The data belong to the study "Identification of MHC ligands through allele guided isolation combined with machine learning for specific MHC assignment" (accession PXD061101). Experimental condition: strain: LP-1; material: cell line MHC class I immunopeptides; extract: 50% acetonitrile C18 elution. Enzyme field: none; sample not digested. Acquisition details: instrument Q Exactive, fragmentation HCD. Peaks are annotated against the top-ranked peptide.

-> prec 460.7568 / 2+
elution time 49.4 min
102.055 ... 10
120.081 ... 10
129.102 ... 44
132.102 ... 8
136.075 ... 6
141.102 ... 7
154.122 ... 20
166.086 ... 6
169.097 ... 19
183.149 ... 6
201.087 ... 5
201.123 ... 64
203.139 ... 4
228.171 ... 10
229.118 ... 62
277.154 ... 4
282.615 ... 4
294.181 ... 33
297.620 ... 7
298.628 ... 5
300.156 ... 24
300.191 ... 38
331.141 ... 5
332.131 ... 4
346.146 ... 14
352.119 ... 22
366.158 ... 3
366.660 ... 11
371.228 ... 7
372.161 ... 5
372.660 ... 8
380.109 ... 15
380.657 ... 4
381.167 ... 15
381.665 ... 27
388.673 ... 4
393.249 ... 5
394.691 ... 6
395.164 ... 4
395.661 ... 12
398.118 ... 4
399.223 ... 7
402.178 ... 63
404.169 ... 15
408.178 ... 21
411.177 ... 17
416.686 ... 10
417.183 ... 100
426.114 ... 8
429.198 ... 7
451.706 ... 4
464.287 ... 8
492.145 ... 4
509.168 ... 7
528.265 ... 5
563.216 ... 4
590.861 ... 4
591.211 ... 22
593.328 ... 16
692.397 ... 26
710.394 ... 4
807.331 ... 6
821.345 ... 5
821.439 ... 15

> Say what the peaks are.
{"y1": 166.09, "y2": 294.18, "y3": 393.25, "y4": 464.29, "y5": 593.33, "y6": 692.40, "y7": 821.44, "b2": 229.12, "b5": 528.27, "y2-NH3": 277.15, "a2": 201.12, "a3": 300.19, "internal VEA": 300.16, "internal VEAV": 399.22, "internal EVEA": 429.20, "imm E": 102.06, "imm F": 120.08}

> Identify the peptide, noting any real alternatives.
VEVEAVKF 99%